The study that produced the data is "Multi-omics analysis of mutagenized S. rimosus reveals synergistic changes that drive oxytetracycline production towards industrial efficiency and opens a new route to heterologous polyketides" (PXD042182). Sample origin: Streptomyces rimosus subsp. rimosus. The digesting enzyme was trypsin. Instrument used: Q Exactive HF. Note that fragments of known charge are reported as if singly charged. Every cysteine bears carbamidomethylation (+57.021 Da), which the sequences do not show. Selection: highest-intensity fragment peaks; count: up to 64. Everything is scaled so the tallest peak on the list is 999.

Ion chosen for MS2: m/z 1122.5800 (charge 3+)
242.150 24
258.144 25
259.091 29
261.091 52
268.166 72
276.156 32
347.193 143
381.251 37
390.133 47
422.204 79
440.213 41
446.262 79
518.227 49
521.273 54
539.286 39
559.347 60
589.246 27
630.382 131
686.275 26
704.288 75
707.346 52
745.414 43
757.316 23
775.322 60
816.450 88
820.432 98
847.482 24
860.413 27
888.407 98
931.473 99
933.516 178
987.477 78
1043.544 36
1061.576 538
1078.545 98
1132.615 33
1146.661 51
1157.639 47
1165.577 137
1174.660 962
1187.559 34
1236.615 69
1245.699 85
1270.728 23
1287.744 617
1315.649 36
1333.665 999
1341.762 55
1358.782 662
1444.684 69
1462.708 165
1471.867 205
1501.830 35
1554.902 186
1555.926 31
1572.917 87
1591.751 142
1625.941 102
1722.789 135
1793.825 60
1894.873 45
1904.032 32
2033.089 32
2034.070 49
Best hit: DVIQNHLLQLLALTAMEEPASFDADALVAEK (near certain)
Mods: none; Formula: C149H241N37O49S; Error: -1.3 ppm; Explained intensity: 87%; Precursor neutral mass: 3364.718 Da; Order not shown by the fragments: D1-H6, E30-K31
Peak identities:
242.150 24 internal IQ
258.144 25 y2-H2O
259.091 29 internal EE
261.091 52 internal ME
268.166 72 ?
276.156 32 y2
347.193 143 y3
381.251 37 ?
390.133 47 internal MEE
422.204 79 ?
440.213 41 ?
446.262 79 y4
518.227 49 internal PASFD
521.273 54 ?
539.286 39 ?
559.347 60 y5
589.246 27 ?
630.382 131 y6
686.275 26 ?
704.288 75 ?
707.346 52 b6
745.414 43 y7
757.316 23 ?
775.322 60 ?
816.450 88 y8
820.432 98 b7
847.482 24 ?
860.413 27 ?
888.407 98 y17-H2O²⁺
931.473 99 y9
933.516 178 b8
987.477 78 ?
1043.544 36 ?
1061.576 538 b9
1078.545 98 y10
1132.615 33 ?
1146.661 51 a10
1157.639 47 b10-NH3
1165.577 137 y11
1174.660 962 b10
1187.559 34 ?
1236.615 69 y12
1245.699 85 ?
1270.728 23 b11-NH3
1287.744 617 b11
1315.649 36 y13-H2O
1333.665 999 y13
1341.762 55 b12-NH3
1358.782 662 b12
1444.684 69 ?
1462.708 165 y14
1471.867 205 b13
1501.830 35 ?
1554.902 186 b14-H2O
1555.926 31 ?
1572.917 87 b14
1591.751 142 y15
1625.941 102 b15-H2O
1722.789 135 y16
1793.825 60 y17
1894.873 45 y18
1904.032 32 b17
2033.089 32 b18
2034.070 49 ?